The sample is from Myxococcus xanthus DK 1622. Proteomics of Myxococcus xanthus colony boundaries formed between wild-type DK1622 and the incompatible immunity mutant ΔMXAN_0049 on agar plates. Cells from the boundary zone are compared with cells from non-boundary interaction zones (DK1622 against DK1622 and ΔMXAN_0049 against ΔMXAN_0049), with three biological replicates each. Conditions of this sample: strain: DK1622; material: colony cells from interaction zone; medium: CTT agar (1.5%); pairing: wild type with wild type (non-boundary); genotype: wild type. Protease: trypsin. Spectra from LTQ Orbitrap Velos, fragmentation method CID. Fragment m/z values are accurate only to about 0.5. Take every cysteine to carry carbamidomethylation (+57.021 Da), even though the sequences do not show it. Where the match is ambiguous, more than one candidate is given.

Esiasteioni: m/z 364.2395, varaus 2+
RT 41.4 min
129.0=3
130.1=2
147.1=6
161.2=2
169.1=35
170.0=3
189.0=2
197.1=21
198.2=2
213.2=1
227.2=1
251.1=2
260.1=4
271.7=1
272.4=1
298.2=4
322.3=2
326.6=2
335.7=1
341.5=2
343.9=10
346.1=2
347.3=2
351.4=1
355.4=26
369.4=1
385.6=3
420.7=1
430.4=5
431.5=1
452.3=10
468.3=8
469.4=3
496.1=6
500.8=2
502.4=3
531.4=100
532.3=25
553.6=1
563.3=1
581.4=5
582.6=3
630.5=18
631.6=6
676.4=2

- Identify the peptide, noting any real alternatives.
  1. PVTAVIK	85%

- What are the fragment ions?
  129.0 y(1)-H2O, 147.1 y(1), 169.1 a(2), 197.1 b(2), 260.1 y(2), 298.2 b(3), 355.4 prec-H2O++, 430.4 y(4), 431.5 y(4) M+1, 468.3 b(5), 469.4 b(5) M+1, 531.4 y(5), 532.3 y(5) M+1, 581.4 b(6), 630.5 y(6), 631.6 y(6) M+1

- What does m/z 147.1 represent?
  m/z 147.1: y(1), the last residue (K), charge 1+.

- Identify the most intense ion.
  Peak m/z 531.4 -> y(5): the last 5 residues (TAVIK), charge 1+.